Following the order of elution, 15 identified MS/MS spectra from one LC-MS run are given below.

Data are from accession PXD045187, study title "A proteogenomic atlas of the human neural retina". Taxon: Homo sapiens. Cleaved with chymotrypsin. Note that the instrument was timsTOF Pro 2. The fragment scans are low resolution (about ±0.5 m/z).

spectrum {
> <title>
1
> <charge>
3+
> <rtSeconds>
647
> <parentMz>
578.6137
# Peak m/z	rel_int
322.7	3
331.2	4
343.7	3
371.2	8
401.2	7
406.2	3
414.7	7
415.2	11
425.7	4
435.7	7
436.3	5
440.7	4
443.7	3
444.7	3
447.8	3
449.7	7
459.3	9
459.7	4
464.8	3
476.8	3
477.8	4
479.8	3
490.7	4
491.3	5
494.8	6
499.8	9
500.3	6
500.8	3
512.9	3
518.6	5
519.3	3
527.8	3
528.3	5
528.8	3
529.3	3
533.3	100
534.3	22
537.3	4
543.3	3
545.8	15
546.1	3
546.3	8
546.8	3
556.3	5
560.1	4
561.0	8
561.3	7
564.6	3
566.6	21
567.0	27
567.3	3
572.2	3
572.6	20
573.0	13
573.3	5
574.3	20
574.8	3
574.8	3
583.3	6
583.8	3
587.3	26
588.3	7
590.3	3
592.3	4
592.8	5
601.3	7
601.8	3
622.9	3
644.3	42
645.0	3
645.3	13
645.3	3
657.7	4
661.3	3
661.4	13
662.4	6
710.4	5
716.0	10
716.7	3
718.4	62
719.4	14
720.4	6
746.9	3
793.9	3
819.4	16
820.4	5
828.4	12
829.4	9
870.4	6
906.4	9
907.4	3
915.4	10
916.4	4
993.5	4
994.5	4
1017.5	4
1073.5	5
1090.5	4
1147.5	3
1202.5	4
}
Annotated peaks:
y4	436.3
y5	533.3
y6	661.4
y7	718.4
y8	819.4
y9	906.4
y10	993.5
y11	1090.5
y11^2	545.8
y12	1147.5
y12^2	574.3
y15^2	710.4
b5	459.3
b6	587.3
b7	644.3
b8^2	371.2
b9	828.4
b9^2	414.7
b10	915.4
b12	1073.5
b13^2	601.3
b11-H2O^2	499.8
precursor-H2O^3	572.6
y5 M+1	534.3
b6 M+1	588.3
y6 M+1	662.4
y7 M+1	719.4
y8 M+1	820.4
y9 M+1	907.4
b10 M+1	916.4
Possible identities:
1) RTGSGQGPSSTGQPGRGF (confident, 99%)
Modifications: none
Error: -2.8 ppm
Intensity explained: 57%
Taxon: Homo sapiens

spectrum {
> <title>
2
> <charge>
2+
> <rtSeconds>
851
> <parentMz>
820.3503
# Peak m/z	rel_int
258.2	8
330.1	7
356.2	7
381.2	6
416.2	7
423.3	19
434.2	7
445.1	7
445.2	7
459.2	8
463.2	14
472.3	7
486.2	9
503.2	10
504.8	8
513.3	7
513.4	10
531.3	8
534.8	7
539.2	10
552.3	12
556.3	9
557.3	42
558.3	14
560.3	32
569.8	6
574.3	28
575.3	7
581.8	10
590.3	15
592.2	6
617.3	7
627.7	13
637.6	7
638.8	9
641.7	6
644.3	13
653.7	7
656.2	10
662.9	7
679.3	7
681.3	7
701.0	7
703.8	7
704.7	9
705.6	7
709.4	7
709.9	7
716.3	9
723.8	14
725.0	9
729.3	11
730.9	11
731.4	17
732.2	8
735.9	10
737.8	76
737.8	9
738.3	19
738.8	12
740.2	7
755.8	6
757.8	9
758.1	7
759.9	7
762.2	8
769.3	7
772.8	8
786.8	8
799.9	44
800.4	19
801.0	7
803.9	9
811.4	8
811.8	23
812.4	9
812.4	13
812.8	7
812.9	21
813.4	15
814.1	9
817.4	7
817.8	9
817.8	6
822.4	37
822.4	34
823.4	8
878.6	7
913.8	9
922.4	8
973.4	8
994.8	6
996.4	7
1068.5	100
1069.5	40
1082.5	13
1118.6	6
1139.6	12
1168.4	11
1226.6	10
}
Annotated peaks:
y3	423.3
y4	552.3
y5	681.3
y7^2	434.2
y8	996.4
y9^2	556.3
y10	1168.4
b2	258.2
b4	472.3
b6	644.3
b13^2	737.8
b3-NH3	356.2
b8-H2O	812.4
b8-NH3	813.4
precursor-H2O^2	811.4
Possible identities:
1) KEDVGDEGEEEKEF (confident, 99%)
Modifications: none
Error: -2.2 ppm
Intensity explained: 17%
Taxon: Homo sapiens

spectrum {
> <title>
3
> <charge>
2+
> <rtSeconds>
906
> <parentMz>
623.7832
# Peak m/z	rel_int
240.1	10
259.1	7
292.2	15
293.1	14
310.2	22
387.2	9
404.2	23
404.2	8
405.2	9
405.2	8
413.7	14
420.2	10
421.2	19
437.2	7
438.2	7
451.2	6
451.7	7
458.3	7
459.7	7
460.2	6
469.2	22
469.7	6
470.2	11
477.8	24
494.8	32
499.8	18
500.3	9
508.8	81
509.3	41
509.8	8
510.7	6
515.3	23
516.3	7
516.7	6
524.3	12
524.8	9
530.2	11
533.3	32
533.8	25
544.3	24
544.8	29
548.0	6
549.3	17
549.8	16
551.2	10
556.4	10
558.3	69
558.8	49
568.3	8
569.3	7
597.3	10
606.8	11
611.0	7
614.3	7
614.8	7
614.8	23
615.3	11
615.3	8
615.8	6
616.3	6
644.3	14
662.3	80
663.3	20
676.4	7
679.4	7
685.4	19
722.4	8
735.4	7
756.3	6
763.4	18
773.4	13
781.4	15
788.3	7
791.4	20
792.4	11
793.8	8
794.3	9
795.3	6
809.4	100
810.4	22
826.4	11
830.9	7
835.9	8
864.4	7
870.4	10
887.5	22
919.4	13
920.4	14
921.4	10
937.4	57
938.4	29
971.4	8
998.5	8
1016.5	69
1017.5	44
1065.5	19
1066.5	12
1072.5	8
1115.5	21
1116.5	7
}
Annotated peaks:
y2	310.2
y3	438.2
y7	971.4
y8	1072.5
b4	404.2
b5	533.3
b6	662.3
b7	809.4
b8	937.4
b9	1065.5
y2-H2O	292.2
y3-H2O	420.2
y3-NH3	421.2
y4-NH3	568.3
b4-NH3	387.2
b5-H2O	515.3
b6-H2O	644.3
b7-H2O	791.4
b8-H2O	919.4
b8-NH3	920.4
precursor-H2O^2	614.8
b6 M+1	663.3
b7 M+1	810.4
b8-NH3 M+1	921.4
b8 M+1	938.4
b9 M+1	1066.5
Possible identities:
1) SSTKEEFQQY (confident, 99%)
Modifications: none
Error: +0.4 ppm
Intensity explained: 36%
Taxon: Homo sapiens

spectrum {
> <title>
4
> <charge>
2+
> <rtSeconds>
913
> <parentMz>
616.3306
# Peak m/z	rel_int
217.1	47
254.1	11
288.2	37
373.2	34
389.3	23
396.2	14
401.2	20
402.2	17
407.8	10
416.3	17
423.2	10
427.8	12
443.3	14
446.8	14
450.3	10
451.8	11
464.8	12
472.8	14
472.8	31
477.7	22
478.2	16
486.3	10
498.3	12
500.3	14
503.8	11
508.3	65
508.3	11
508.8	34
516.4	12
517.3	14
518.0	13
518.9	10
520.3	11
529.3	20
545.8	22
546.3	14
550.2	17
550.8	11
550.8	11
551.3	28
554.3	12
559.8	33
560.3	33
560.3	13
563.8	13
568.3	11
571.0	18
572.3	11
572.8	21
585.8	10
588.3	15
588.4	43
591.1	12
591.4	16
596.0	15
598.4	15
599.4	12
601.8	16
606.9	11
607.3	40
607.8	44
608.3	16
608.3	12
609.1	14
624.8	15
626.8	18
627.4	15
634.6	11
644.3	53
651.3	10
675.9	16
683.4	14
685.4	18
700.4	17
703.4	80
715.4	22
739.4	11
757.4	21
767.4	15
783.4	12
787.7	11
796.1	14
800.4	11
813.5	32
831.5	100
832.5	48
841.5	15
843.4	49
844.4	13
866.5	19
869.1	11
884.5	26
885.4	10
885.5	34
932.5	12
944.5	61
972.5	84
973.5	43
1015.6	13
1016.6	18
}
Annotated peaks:
y3	389.3
y4	517.3
y5	588.4
y6	703.4
y7	831.5
y8	944.5
y8^2	472.8
y9	1015.6
y9^2	508.3
b2	217.1
b3	288.2
b4	401.2
b5	529.3
b6	644.3
b7	715.4
b8	843.4
b9	972.5
y4-NH3	500.3
y6-H2O	685.4
a4	373.2
precursor-H2O^2	607.3
y7 M+1	832.5
b8 M+1	844.4
b9 M+1	973.5
Possible identities:
1) SEALKDAQEKL (confident, 99%)
Modifications: none
Error: +0.9 ppm
Intensity explained: 45%

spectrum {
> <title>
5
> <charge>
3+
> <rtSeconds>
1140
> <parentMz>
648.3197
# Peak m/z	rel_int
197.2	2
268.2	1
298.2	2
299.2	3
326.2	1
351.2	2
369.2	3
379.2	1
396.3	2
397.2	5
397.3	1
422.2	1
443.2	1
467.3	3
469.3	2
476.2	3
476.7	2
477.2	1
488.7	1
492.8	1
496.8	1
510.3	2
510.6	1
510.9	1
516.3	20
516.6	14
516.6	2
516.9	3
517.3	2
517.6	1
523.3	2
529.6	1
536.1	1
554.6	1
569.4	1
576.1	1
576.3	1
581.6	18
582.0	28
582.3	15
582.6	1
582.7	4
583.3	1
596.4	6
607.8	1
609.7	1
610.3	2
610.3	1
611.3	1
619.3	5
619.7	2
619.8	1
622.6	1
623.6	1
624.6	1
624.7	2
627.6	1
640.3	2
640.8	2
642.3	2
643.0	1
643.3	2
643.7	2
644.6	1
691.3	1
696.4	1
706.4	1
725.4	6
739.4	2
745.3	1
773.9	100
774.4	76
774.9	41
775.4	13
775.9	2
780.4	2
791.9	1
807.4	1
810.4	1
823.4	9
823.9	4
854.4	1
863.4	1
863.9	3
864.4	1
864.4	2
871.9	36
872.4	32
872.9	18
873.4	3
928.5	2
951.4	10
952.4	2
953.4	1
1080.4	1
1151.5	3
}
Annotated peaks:
y5	610.3
y6	739.4
y8	951.4
y10	1151.5
y11^2	640.3
y13^2	725.4
y14^2	773.9
y14^3	516.3
y15^2	823.4
y16^2	871.9
y16^3	581.6
b3	298.2
b4	397.2
a4	369.2
y8 M+1	952.4
Possible identities:
1) AEPVPGIKAEPDESNARY (confident, 99%)
Modifications: none
Error: -3.1 ppm
Intensity explained: 38%

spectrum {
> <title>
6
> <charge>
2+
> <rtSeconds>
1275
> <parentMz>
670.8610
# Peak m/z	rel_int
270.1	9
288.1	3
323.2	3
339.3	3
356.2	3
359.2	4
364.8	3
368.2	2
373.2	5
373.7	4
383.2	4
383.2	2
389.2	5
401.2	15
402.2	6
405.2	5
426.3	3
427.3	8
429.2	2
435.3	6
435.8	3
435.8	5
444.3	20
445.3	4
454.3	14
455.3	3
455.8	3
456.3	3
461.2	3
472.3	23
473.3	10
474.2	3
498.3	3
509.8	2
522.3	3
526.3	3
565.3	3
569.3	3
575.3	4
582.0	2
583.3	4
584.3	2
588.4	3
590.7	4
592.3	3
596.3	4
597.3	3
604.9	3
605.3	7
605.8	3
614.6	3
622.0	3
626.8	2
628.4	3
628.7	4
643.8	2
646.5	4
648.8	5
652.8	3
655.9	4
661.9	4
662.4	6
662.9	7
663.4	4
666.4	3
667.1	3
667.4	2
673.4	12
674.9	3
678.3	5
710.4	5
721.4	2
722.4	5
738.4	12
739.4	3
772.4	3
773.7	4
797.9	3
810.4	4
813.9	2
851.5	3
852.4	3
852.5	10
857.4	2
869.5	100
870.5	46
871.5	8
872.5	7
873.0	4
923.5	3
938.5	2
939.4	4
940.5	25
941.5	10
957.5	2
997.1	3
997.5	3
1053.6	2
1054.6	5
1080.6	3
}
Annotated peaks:
y3	389.2
y5	673.4
y6	772.4
y7	869.5
y8	940.5
y9	1053.6
b3	288.1
b4	401.2
b5	472.3
b6	569.3
b10	1080.6
y7-H2O	851.5
y7-NH3	852.5
y8-NH3	923.5
b3-H2O	270.1
b4-H2O	383.2
b5-H2O	454.3
a4	373.2
a5	444.3
b5-H2O M+1	455.3
y7 M+1	870.5
y8 M+1	941.5
Possible identities:
1) GTELAPVRQQEL (confident, 99%)
Modifications: none
Error: -1.6 ppm
Intensity explained: 52%
Taxon: Homo sapiens

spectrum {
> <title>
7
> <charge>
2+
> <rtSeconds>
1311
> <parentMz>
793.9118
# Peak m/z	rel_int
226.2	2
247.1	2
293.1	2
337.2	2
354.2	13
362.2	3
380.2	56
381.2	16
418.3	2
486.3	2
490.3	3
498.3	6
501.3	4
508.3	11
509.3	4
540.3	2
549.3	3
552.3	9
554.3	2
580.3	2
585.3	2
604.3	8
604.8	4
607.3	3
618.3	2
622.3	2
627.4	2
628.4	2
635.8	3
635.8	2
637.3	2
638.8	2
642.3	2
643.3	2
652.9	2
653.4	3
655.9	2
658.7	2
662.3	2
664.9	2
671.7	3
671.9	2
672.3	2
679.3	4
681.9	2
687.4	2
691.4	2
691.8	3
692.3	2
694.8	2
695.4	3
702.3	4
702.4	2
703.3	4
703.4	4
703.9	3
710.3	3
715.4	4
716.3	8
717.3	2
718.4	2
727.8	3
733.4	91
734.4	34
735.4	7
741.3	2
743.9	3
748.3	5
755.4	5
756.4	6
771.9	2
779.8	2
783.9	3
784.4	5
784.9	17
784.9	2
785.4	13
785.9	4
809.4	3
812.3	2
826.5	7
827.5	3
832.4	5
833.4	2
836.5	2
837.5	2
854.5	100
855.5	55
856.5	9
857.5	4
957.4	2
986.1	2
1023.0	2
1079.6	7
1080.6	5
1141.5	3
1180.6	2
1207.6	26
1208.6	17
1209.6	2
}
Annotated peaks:
y3	380.2
y4	508.3
y6	733.4
y7	832.4
b4	498.3
b5	627.4
b6	755.4
b7	854.5
b9	1079.6
b10	1207.6
b10^2	604.3
y3-H2O	362.2
y4-H2O	490.3
y5-H2O	618.3
y6-H2O	715.4
y6-NH3	716.3
a7	826.5
precursor-H2O^2	784.9
y3 M+1	381.2
y4 M+1	509.3
y6-NH3 M+1	717.3
y6 M+1	734.4
y7 M+1	833.4
b7 M+1	855.5
b9 M+1	1080.6
b10 M+1	1208.6
Possible identities:
1) LRDIEQVPQQPTY (confident, 99%)
Modifications: none
Error: -0.6 ppm
Intensity explained: 69%
Taxon: Homo sapiens

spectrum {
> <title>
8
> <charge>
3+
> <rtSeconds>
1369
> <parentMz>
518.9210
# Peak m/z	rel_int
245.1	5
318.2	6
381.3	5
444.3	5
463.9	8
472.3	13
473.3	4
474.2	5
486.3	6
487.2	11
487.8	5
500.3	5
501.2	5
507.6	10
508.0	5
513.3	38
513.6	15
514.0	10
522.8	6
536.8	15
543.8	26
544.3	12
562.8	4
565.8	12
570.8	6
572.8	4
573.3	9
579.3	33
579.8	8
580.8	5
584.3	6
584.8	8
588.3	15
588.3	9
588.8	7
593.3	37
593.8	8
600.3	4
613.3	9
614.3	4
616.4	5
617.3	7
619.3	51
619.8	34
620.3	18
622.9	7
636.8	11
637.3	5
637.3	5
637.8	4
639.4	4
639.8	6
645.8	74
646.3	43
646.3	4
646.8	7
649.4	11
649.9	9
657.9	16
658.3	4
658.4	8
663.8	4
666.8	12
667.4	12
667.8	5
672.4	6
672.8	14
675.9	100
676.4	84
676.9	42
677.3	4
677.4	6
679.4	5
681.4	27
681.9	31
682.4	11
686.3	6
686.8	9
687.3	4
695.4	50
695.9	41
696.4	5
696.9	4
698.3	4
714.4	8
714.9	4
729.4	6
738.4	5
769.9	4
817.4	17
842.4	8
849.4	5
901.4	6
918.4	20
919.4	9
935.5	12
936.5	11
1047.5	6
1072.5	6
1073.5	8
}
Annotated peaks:
y5	637.3
y6	738.4
y10^2	619.3
y11^2	675.9
b3	318.2
b7	817.4
b8	918.4
b11^2	645.8
b12^2	695.4
b10-H2O^2	579.3
b11-H2O^2	636.8
b5 or b10^2	588.3
precursor-H2O^3	513.3
b8 M+1	919.4
Possible identities:
1) GFINRNDTKEDVF (confident, 99%)
Modifications: none
Error: -4.0 ppm
Intensity explained: 32%

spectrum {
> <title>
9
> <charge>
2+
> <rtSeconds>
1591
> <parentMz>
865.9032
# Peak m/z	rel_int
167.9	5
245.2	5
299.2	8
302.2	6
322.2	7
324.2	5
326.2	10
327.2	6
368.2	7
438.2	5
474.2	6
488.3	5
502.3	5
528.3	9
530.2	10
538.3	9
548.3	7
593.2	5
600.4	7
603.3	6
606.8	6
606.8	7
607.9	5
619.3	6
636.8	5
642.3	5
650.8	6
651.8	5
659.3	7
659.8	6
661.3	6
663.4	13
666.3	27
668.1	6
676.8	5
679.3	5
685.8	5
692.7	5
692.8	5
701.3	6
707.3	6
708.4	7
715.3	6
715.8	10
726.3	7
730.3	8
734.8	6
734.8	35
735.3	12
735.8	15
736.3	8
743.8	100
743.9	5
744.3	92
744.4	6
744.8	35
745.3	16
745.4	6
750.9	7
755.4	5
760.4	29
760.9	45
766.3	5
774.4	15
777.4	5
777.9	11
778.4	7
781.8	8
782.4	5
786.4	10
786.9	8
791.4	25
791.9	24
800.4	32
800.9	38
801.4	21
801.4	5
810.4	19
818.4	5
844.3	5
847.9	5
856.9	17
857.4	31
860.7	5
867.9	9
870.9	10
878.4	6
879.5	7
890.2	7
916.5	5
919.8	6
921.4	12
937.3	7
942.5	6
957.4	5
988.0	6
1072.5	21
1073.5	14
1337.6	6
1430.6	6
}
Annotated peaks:
y2	245.2
y3	302.2
y7	659.3
y8	774.4
y9	921.4
b3	322.2
b5	538.3
b6	666.3
b8	810.4
b9	957.4
b10	1072.5
b15^2	743.8
b16^2	800.4
y5-NH3	528.3
y7-NH3	642.3
b15-H2O^2	734.8
a8	782.4
precursor-H2O^2	856.9
b10 M+1	1073.5
Possible identities:
1) HLASEQGSFDGGDQGIL (confident, 99%)
Modifications: none
Error: +0.6 ppm
Intensity explained: 30%
Taxon: Homo sapiens

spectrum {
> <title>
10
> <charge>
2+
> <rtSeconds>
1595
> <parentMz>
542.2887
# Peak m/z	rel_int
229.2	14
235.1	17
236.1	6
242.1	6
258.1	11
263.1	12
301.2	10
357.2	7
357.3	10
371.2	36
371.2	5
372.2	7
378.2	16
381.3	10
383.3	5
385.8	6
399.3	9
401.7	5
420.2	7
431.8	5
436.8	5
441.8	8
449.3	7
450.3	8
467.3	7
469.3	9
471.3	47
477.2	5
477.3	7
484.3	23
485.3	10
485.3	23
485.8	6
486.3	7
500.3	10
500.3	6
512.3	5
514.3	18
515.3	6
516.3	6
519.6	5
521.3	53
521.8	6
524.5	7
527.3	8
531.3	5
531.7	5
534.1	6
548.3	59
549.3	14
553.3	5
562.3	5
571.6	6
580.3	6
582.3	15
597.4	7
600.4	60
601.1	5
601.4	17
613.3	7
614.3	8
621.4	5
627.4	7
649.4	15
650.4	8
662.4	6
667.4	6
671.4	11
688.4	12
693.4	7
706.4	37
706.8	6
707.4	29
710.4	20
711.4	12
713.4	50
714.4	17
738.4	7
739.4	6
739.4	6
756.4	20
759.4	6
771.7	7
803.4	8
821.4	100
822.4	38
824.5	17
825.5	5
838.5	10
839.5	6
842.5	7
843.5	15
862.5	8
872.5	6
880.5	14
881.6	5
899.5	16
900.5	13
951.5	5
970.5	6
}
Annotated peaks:
y2	229.2
y3	357.3
y5	471.3
y6	600.4
y7	713.4
y8	842.5
y9	899.5
y9^2	450.3
y10	970.5
b3	242.1
b4	371.2
b5	484.3
b6	613.3
y6-H2O	582.3
y8-H2O	824.5
b9-NH3	838.5
b5 M+1	485.3
y7 M+1	714.4
b9-NH3 M+1	839.5
Possible identities:
1) [+42.0106]-AAGELEGGKPL (confident, 99%)
Modifications: acetylation on the N-terminus
Error: +1.9 ppm
Intensity explained: 28%
Taxon: Homo sapiens

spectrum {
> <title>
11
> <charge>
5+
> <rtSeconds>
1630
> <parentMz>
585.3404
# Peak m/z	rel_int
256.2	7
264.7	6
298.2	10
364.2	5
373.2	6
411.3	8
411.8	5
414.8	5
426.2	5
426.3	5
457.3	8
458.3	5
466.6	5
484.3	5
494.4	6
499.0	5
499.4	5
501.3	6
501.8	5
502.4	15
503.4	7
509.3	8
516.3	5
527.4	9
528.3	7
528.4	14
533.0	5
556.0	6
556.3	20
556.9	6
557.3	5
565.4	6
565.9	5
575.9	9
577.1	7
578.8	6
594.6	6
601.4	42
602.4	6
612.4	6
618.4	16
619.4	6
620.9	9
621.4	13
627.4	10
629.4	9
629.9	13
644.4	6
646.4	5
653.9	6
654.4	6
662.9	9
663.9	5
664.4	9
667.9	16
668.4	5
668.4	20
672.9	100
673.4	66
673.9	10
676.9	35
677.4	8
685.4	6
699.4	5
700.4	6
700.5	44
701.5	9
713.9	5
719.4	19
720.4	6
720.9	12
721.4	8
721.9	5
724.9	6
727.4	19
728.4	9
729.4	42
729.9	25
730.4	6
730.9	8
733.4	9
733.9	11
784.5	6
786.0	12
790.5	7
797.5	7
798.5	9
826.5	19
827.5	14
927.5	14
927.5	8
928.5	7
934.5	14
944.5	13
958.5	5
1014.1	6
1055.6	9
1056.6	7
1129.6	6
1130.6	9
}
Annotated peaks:
y4	502.4
y5	601.4
y6	700.5
y10	1129.6
y11^2	629.4
y12^2	672.9
y13^2	729.4
y14^2	786.0
y17^2	934.5
b4	457.3
b5	556.3
b7	727.4
b8	826.5
b9	927.5
b10	1055.6
b12^2	627.4
b13^2	676.9
b14^2	733.4
y4-H2O	484.3
b13-H2O^2	667.9
a8	798.5
b10^2 or a5	528.4
y5 M+1	602.4
y6 M+1	701.5
b7 M+1	728.4
b10 M+1	1056.6
Possible identities:
1) ATRQVGNVTKPTVIISQEGDKVVIRTL (confident, 99%)
Modifications: none
Error: -0.2 ppm
Intensity explained: 45%
Taxon: Homo sapiens

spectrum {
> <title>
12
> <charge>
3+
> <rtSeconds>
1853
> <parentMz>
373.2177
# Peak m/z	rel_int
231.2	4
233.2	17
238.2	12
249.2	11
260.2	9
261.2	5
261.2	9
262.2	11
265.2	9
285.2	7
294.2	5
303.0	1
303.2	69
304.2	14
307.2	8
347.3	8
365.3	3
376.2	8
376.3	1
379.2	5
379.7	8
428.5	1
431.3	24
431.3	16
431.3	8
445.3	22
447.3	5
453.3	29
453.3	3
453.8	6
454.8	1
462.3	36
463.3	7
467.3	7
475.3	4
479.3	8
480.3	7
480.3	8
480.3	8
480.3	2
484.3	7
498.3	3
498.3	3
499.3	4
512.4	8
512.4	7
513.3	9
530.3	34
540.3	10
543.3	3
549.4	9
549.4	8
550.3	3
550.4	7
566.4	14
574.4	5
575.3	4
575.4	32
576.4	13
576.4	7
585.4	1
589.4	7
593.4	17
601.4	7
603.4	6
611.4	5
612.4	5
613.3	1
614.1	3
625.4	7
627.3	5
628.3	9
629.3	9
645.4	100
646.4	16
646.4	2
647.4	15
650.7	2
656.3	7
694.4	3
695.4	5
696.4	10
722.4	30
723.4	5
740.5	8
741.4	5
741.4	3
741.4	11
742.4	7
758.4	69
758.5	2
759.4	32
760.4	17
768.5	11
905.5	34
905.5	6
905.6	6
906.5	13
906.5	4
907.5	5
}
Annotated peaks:
y2	303.2
y3	431.3
y4	530.3
y5	645.4
y6	758.4
y6^2	379.7
y7	905.5
y7^2	453.3
y2-H2O	285.2
y4-NH3	513.3
y5-NH3	628.3
y6-NH3	741.4
y5 M+1	646.4
Possible identities:
1) VIFLDVKHF (confident, 99%)
Modifications: none
Error: -1.7 ppm
Intensity explained: 37%
Taxon: Homo sapiens

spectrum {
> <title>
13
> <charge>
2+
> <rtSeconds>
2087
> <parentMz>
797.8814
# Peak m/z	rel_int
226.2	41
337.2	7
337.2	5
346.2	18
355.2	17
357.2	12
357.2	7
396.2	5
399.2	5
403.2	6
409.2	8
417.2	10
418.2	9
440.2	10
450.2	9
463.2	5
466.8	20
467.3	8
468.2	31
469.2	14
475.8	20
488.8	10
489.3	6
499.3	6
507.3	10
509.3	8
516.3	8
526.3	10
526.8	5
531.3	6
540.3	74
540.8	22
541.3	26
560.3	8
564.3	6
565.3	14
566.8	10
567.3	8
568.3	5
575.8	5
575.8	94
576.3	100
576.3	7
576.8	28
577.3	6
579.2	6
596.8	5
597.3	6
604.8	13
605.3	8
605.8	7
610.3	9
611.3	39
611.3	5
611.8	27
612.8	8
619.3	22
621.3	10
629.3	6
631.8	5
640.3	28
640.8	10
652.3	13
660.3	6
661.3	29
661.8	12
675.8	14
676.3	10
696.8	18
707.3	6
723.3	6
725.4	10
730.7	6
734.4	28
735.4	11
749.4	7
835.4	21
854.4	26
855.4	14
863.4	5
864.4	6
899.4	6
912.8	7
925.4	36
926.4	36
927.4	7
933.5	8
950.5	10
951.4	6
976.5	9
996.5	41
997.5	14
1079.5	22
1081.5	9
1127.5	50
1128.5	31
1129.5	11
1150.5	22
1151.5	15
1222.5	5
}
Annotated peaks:
y4	403.2
y6	619.3
y10	933.5
y12	1127.5
b4	468.2
b5	565.3
b7	749.4
b9	863.4
b10	976.5
b4-H2O	450.2
a4	440.2
y12 M+1	1128.5
Possible identities:
1) [+42.0106]-AEPQPPSGGLTDEAAL (fairly confident, 90%)
Modifications: acetylation on the N-terminus
Error: -2.5 ppm
Intensity explained: 13%
Taxon: Homo sapiens

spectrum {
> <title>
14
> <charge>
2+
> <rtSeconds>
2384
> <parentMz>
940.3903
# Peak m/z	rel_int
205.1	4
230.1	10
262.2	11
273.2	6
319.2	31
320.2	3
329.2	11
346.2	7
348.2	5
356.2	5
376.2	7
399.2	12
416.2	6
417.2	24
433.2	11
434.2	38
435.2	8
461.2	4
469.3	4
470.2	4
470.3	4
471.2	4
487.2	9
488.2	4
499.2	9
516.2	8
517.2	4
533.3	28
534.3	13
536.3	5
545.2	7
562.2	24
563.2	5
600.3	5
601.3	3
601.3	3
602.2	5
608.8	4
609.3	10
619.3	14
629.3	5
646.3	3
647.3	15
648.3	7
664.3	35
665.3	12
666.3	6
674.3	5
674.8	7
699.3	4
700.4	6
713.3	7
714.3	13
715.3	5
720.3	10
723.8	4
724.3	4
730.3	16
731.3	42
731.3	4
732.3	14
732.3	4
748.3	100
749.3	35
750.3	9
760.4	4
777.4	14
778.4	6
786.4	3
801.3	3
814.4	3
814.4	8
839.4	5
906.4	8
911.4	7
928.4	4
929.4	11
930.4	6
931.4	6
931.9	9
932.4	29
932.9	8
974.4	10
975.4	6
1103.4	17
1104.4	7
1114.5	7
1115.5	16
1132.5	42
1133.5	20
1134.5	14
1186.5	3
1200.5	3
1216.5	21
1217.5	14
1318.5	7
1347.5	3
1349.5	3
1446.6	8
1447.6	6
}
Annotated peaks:
y1	205.1
y2	319.2
y3	434.2
y4	533.3
y5	664.3
y6	777.4
y7	906.4
y9	1132.5
y11	1318.5
b2	262.2
b3	376.2
b4	433.2
b5	562.2
b6	619.3
b7	748.3
b9	974.4
b10	1103.4
b11	1216.5
b12	1347.5
b13	1446.6
y3-NH3	417.2
y4-NH3	516.2
y5-H2O	646.3
y5-NH3	647.3
y6-NH3	760.4
y9-H2O	1114.5
y9-NH3	1115.5
b5-NH3	545.2
b6-NH3	602.2
b7-H2O	730.3
b7-NH3	731.3
a3	348.2
a7	720.3
y3 M+1	435.2
b5 M+1	563.2
y5-NH3 M+1	648.3
y5 M+1	665.3
b7 M+1	749.3
y6 M+1	778.4
b9 M+1	975.4
b10 M+1	1104.4
y9 M+1	1133.5
b11 M+1	1217.5
Possible identities:
1) NFNGEGEPEELMVDNW (confident, 99%)
Modifications: none
Error: -3.7 ppm
Intensity explained: 65%
Taxon: Homo sapiens

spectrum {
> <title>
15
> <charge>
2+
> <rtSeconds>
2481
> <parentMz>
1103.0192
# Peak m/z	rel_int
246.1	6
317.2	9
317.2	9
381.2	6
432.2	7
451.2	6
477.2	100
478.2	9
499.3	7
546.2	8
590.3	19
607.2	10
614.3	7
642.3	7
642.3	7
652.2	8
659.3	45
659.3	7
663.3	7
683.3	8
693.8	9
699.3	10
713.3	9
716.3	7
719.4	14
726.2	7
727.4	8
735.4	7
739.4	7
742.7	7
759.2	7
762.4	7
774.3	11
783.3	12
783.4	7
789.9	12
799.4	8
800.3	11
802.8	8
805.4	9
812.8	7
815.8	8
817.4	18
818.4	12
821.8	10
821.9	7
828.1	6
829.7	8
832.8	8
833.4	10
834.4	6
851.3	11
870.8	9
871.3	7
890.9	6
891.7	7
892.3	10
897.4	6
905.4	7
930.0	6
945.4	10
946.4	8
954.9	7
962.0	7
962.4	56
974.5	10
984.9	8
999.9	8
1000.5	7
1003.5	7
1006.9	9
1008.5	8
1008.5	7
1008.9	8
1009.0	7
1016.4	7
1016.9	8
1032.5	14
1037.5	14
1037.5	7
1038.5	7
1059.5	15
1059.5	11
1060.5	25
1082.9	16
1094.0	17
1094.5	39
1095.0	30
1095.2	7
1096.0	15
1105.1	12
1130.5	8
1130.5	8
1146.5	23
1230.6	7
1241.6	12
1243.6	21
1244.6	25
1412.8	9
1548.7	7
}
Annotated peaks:
y3	317.2
y4	477.2
y5	590.3
y7	833.4
y8	962.4
y10	1146.5
b5	546.2
b6	659.3
b7	716.3
b8	817.4
b9	946.4
b10	1059.5
b11	1130.5
b12	1243.6
y8-NH3	945.4
y11-H2O	1241.6
b6-NH3	642.3
b7-NH3	699.3
b8-H2O	799.4
b8-NH3	800.3
precursor-H2O^2	1094.5
y4 M+1	478.2
y7 M+1	834.4
Possible identities:
1) NTDNTLGTEIAIEDQIC[+57.0215]QGL (confident, 99%)
Modifications: carbamidomethylation on C17
Error: -1.3 ppm
Intensity explained: 39%
Taxon: Homo sapiens